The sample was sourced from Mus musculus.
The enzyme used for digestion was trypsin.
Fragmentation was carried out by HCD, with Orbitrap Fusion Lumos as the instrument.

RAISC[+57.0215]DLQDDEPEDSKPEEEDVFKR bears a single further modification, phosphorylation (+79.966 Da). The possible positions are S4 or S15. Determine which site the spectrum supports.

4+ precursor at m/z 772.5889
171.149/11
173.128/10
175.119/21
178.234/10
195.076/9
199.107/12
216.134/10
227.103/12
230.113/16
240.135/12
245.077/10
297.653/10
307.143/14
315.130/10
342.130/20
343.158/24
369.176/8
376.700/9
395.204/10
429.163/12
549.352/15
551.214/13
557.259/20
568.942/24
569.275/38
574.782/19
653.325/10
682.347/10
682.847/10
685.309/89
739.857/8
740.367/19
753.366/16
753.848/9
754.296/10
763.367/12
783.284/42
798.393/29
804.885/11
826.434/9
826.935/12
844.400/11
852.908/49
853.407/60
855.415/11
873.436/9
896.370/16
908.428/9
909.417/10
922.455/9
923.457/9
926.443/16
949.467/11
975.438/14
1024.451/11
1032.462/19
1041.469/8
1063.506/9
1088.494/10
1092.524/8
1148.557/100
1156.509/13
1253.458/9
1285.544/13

Site assignment: S4 (RAIS[+79.9663]C[+57.0215]DLQDDEPEDSKPEEEDVFKR). The site that agrees with y14^3 at 568.942, b6 at 783.284 and y14^2 at 852.908 is S4 and not S15.

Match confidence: very strong, 99%
Ion assignments: y1 175.119 | int. EP-CO 199.107 | int. SK 216.134 | int. EP 227.103 | int. DE 245.077 | int. DEP 342.130 | b6-H3PO4^2 343.158 | int. PEDS 429.163 | y4 549.352 | int. PEDSK 557.259 | y14^3 568.942 | y14^3+i 569.275 | y9^2 574.782 | y11^2 682.347 | y11^2+i 682.847 | b6-H3PO4 685.309 | y12^2 739.857 | b6 783.284 | b7-H3PO4 798.393 | y14-NH3^2 844.400 | y14^2 852.908 | y14^2+i 853.407 | b7 896.370 | y15-H2O^2 908.428 | y7 922.455 | y7+i 923.457 | b8-H3PO4 926.443 | y17^2 1032.462 | b9-H3PO4 1041.469 | y9 1148.557 | b10-H3PO4 1156.509 | b11-H3PO4 1285.544